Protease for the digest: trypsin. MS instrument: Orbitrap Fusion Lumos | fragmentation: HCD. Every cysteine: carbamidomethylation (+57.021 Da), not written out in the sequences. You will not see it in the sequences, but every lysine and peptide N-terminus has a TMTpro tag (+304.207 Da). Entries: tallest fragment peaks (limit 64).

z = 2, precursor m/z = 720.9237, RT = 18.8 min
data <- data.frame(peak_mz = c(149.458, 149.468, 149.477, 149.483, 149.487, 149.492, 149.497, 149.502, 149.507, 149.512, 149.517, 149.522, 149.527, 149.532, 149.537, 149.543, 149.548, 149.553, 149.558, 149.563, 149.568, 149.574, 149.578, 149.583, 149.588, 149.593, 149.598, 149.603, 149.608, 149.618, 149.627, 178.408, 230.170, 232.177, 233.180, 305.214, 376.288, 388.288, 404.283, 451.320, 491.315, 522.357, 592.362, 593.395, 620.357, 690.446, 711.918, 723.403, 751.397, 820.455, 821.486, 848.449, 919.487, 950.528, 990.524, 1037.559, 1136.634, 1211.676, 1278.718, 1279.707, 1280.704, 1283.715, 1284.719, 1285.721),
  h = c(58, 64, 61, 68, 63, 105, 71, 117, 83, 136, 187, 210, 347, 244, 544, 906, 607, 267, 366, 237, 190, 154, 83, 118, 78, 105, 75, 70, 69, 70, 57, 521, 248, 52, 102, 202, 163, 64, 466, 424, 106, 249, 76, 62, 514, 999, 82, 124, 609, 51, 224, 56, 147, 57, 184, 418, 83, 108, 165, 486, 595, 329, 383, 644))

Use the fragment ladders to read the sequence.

From precursor m/z 720.9237 and charge 2+, the neutral mass comes to 1439.833 Da.

y fragments, read from the C-terminus, starting with one water and one proton (19.018):
y1 451.320: +432.302 = K(+304.21)
y2 522.357: +71.037 = A
y3 593.395: +71.038 = A
y4 690.446: +97.051 = P
y5 821.486: +131.040 = M
y6 950.528: +129.042 = E
y7 1037.559: +87.031 = S
Subtracting the last y ion from MH+: 403.28 = V with the terminal +304.21

The b ladder begins at 1.007 (a proton) and is read from the N-terminus:
b1 404.283: +403.276 = V with the terminal +304.21
b2 491.315: +87.032 = S
b3 620.357: +129.042 = E
b4 751.397: +131.040 = M
b5 848.449: +97.052 = P
b6 919.487: +71.038 = A
b7 990.524: +71.037 = A
Last b -> MH+ - H2O (whole peptide): 432.31 = K(+304.21)

The match is VSEMPAAK (calculated mass 1439.830 Da).

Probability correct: 0.99
Ions assigned: 451.32 is y1 | 522.36 is y2 | 593.40 is y3 | 690.45 is y4 | 821.49 is y5 | 950.53 is y6 | 1037.56 is y7 | 404.28 is b1 | 491.32 is b2 | 620.36 is b3 | 751.40 is b4 | 848.45 is b5 | 919.49 is b6 | 990.52 is b7 | 376.29 is a1 | 592.36 is a3 | 723.40 is a4 | 820.46 is a5 | 711.92 is prec-18(2+) | 305.21 is intact tag